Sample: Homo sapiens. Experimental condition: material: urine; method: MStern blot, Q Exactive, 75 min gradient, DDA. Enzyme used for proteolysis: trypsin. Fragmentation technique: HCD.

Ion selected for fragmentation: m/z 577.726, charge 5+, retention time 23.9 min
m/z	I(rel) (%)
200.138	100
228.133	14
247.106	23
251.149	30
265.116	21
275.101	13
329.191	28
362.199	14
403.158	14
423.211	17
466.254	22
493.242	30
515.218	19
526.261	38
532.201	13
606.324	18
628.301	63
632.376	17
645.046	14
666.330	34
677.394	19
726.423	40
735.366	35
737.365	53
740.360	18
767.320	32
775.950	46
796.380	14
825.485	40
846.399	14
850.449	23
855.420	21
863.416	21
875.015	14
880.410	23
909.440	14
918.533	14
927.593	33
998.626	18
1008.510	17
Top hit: NILDRQDPPSVVVTSHQAPGEKKKLK (fairly high)
Chemical formula: C126H214N38O39
Monoisotopic mass: 2883.5930 Da
Share of listed intensity explained: 39%
Bonds covered: 11 of 25
Protein: Zinc-alpha-2-glycoprotein (AZGP1, P25311)
Protein positions: 199-224
What each peak is:
a2	200.138
b2	228.133
int(DRQD)	515.218
y11++	632.376
y18+++	645.046
y19+++	677.394
y13++	726.423
y14++	775.950
y15++	825.485
b7	855.420
y16++	875.015
y17++	918.533
y8	927.593
y9	998.626